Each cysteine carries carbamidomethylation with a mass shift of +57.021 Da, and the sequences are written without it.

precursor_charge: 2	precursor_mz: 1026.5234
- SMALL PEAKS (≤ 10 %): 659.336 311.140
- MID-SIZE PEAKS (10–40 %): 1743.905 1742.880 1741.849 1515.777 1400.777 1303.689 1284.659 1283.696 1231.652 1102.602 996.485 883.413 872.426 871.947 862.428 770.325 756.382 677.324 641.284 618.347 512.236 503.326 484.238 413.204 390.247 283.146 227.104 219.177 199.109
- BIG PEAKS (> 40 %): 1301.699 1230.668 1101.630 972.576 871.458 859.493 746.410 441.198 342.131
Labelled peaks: nothing assigned
Peptide matches: unassigned
Observed mass: 2051.032 Da

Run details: Sample species: Homo sapiens. Conditions of this sample: material: kidney biopsy, formalin-fixed paraffin-embedded; clinical group: focal segmental glomerulosclerosis (children). Proteins were digested with trypsin. Instrument: Q Exactive HF; fragmentation: HCD.